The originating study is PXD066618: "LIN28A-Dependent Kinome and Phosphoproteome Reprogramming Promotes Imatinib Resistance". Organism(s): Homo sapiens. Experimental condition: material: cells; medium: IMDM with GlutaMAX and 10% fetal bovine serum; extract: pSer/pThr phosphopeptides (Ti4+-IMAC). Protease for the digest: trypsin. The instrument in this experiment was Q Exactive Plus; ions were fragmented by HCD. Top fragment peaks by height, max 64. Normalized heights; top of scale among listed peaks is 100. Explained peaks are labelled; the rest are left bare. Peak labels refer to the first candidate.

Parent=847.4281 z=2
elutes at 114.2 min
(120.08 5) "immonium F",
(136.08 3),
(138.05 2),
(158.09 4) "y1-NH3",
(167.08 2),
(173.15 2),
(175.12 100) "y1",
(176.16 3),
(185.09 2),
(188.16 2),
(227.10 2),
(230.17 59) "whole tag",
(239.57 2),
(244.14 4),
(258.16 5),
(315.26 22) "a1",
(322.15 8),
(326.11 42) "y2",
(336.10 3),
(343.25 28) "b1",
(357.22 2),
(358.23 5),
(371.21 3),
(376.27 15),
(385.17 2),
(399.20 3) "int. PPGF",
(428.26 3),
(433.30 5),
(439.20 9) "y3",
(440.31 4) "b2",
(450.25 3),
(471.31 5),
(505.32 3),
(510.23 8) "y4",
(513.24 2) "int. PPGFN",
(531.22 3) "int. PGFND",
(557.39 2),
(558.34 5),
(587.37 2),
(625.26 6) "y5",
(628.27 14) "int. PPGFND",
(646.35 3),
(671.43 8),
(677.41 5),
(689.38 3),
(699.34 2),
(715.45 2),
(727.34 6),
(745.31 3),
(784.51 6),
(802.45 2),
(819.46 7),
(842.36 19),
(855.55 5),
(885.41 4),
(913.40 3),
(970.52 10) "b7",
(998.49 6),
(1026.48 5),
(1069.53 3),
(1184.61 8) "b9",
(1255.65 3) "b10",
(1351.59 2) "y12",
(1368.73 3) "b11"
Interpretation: [TMT6plex]-LPPGFNDVDALC[Trioxidation]R [high]
Formula: C70[13C]4H117N18[15N]O24S; Mass error: +4.3 ppm; Bonds covered: 8 of 12; Protein match: Ribonucleoprotein PTB-binding 1 (RAVER1, Q8IY67); Organism: Homo sapiens; Precursor neutral mass: 1692.842 Da